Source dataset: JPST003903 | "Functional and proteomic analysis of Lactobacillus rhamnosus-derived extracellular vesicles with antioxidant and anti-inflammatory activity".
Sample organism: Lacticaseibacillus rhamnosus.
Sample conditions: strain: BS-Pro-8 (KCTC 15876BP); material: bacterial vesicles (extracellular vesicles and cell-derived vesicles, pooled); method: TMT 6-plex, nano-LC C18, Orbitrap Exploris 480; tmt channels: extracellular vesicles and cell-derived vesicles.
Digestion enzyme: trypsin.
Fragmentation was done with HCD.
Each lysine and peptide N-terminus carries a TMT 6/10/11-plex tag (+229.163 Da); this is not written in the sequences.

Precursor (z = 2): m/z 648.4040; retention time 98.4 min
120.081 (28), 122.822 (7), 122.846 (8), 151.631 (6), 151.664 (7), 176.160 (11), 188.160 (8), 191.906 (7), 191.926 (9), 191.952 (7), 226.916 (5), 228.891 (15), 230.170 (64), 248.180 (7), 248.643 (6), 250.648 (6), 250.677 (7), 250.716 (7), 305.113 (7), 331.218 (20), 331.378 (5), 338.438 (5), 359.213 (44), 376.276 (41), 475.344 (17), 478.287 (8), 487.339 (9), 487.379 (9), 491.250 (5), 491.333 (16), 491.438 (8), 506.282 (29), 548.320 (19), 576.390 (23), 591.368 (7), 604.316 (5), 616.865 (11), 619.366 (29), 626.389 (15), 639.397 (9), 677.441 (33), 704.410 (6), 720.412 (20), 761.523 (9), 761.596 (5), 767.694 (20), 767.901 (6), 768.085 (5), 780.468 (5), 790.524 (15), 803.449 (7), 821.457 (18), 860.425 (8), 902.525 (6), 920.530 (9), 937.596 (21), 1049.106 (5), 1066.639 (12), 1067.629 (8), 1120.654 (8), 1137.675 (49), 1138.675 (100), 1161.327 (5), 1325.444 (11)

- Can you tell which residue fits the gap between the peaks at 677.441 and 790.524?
  Between the peaks lies a gap of 113.083, matching leucine or isoleucine (L/I), for which the residue mass is 113.084.

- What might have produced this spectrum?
  EFLTTVK, confident

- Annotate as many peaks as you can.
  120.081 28 imm(F)
122.822 7 ?
122.846 8 ?
151.631 6 ?
151.664 7 ?
176.160 11 ?
188.160 8 ?
191.906 7 ?
191.926 9 ?
191.952 7 ?
226.916 5 ?
228.891 15 ?
230.170 64 whole tag
248.180 7 ?
248.643 6 ?
250.648 6 ?
250.677 7 ?
250.716 7 ?
305.113 7 ?
331.218 20 a1
331.378 5 ?
338.438 5 ?
359.213 44 b1
376.276 41 y1
475.344 17 y2
478.287 8 a2
487.339 9 ?
487.379 9 ?
491.250 5 ?
491.333 16 ?
491.438 8 ?
506.282 29 b2
548.320 19 ?
576.390 23 y3
591.368 7 a3
604.316 5 ?
616.865 11 ?
619.366 29 b3
626.389 15 ?
639.397 9 p-H2O(2+)
677.441 33 y4
704.410 6 ?
720.412 20 b4
761.523 9 ?
761.596 5 ?
767.694 20 ?
767.901 6 ?
768.085 5 ?
780.468 5 ?
790.524 15 y5
803.449 7 b5-H2O
821.457 18 b5
860.425 8 ?
902.525 6 b6-H2O
920.530 9 b6
937.596 21 y6
1049.106 5 ?
1066.639 12 ?
1067.629 8 ?
1120.654 8 ?
1137.675 49 ?
1138.675 100 ?
1161.327 5 ?
1325.444 11 ?

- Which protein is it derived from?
  CBS domain-containing protein (BWR10_12160, A0A0E3CM08), residues 11 to 17.

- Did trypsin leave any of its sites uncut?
  Missed cleavages: none.

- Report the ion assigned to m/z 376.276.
  m/z 376.276 is labelled y1, which refers to the last residue (K), charge 1+.